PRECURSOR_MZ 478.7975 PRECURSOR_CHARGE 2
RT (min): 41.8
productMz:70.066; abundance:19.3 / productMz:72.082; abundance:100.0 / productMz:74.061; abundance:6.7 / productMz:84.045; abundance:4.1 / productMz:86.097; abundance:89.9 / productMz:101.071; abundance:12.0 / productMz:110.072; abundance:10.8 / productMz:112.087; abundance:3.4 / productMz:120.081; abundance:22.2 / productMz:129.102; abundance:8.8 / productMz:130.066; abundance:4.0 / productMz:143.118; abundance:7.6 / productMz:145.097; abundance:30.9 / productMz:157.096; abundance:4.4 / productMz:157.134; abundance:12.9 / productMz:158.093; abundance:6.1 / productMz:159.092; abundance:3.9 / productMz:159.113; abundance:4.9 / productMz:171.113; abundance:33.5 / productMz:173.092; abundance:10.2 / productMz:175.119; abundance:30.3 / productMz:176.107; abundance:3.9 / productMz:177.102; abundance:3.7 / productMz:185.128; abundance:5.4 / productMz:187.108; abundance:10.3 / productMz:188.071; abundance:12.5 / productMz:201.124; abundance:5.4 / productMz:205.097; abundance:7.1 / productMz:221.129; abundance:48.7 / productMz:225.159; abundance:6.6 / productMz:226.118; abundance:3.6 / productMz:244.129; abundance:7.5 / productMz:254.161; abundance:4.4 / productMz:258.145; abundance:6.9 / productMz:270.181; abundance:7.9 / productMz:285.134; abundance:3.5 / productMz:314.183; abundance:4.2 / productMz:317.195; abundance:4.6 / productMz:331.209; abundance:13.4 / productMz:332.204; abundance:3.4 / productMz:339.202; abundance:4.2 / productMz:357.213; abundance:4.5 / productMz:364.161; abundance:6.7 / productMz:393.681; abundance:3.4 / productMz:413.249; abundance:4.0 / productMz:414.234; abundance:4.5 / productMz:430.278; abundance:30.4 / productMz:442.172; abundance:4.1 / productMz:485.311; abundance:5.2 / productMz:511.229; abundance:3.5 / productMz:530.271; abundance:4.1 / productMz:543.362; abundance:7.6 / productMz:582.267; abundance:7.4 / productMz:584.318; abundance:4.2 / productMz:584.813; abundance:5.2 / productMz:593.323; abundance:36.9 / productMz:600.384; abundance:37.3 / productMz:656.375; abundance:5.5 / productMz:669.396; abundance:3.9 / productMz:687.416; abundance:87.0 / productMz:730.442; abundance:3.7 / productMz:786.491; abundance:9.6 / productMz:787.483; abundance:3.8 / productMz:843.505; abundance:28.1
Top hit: LGVSGIVGVR [99%]
Modifications: none
Molecular formula: C42H77N13O12
Intensity explained: 62%
Cleavages seen: 8 of 9
Source protein: Phosphoribosylformylglycinamidine synthase subunit PurS (purS, Q0RB27)
Position in protein: 33-42
Order taken from the database: G8-V9
Peak labels:
  175.12 y1
  331.21 y3
  430.28 y4
  543.36 y5
  600.38 y6
  687.42 y7
  786.49 y8
  843.51 y9
  171.11 b2
  270.18 b3
  357.21 b4
  414.23 b5
  158.09 y1-NH3
  314.18 y3-NH3
  413.25 y4-NH3
  339.20 b4-H2O
  143.12 a2
  129.10 int(GV-CO)
  157.10 int(GV)
  159.11 int(VS-CO)
  187.11 int(VS)
  226.12 int(GVS-H2O)
  244.13 int(GVS)
  258.15 int(SGI)
  72.08 immonium V
  86.10 immonium L/I
  112.09 immonium R-NH3

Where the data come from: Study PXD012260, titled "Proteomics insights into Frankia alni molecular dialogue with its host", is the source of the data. Species: Frankia alni ACN14a. Conditions of this sample: strain: ACN14a. Peptides were generated by digestion with trypsin. Mass spectrometer: Q Exactive.